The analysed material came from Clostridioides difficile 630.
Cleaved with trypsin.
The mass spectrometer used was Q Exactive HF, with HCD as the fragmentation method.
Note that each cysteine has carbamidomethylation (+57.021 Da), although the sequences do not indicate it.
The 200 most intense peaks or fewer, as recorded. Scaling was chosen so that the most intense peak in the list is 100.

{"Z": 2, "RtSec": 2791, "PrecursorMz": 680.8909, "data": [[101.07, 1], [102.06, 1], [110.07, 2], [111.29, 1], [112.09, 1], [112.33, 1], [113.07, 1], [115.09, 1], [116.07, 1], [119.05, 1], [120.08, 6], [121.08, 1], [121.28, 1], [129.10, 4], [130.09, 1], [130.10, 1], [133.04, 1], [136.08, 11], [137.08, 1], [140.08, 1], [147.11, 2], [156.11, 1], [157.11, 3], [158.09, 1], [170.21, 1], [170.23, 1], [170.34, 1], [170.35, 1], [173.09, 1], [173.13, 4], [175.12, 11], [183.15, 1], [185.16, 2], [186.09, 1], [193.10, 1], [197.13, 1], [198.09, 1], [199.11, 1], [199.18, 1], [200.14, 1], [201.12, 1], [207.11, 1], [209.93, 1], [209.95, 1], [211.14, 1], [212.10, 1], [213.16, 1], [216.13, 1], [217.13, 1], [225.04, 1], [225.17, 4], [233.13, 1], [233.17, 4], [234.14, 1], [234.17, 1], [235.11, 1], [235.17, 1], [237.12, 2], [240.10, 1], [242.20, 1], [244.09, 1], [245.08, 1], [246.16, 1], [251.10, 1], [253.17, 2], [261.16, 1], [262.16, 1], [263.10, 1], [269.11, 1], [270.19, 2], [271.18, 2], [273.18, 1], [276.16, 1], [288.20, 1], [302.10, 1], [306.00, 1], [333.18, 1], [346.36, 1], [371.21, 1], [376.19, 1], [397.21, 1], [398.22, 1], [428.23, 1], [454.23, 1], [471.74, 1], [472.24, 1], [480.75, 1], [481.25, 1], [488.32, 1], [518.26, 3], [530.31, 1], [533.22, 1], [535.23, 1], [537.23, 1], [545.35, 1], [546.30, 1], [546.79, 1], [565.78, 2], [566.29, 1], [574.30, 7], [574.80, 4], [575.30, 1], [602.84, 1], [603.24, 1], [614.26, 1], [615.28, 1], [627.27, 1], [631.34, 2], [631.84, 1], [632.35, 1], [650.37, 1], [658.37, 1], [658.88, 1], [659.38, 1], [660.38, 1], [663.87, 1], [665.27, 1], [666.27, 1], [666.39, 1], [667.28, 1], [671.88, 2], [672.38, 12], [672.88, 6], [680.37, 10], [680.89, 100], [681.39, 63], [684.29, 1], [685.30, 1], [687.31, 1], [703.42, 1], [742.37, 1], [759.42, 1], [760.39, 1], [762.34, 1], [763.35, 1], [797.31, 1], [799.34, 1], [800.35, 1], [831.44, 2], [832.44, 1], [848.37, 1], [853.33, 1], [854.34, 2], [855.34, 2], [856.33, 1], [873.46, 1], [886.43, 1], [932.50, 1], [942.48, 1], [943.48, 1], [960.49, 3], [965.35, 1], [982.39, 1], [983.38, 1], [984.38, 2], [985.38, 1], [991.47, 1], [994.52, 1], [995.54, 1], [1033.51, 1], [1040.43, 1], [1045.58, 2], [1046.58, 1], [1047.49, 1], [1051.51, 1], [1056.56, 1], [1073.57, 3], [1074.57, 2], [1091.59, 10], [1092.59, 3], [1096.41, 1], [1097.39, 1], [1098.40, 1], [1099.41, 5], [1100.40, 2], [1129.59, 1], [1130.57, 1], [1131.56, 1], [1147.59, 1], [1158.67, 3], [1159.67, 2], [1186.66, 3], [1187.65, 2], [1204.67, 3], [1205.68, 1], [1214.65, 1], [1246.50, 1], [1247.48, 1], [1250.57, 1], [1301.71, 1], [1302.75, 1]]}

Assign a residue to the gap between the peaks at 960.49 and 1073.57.
Between the peaks lies a gap of 113.08, matching leucine or isoleucine (L/I), for which the residue mass is 113.08.

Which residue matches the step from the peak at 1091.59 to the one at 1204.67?
The residue matching the gap of 113.08 is leucine or isoleucine (L/I), residue mass 113.08.

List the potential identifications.
RLPYQTNSILR
P(correct): 99%
Also possible: nothing close

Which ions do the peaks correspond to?
imm Q	101.07
imm R-NH3	112.09
imm Y	136.08
imm Y isotope	137.08
y1-H2O+	157.11
y1-NH3+	158.09
internal SI-CO	173.13
y1+	175.12
internal LP-CO	183.15
internal SI	201.12
internal LP	211.14
a2+	242.20
b2-NH3+	253.17
b2+	270.19
y2-NH3+	271.18
y2+	288.20
b6-H2O++	371.21
b7-H2O++	428.23
b8-H2O++	471.74
b8-NH3++	472.24
b8++	480.75
b8++ isotope	481.25
y4+	488.32
b4+	530.31
y9++	546.30
y10++	602.84
b5+	658.37
precursor-H2O++	671.88
precursor-NH3++	672.38
precursor-NH3++ isotope	672.88
precursor++	680.89
precursor++ isotope	681.39
y6+	703.42
b6+	759.42
b7+	873.46
a8+	932.50
b8-H2O+	942.48
b8-H2O+ isotope	943.48
b8+	960.49
a9+	1045.58
a9+ isotope	1046.58
b9-NH3+	1056.56
b9+	1073.57
b9+ isotope	1074.57
y9+	1091.59
y9+ isotope	1092.59
a10+	1158.67
a10+ isotope	1159.67
b10+	1186.66
b10+ isotope	1187.65
y10+	1204.67
y10+ isotope	1205.68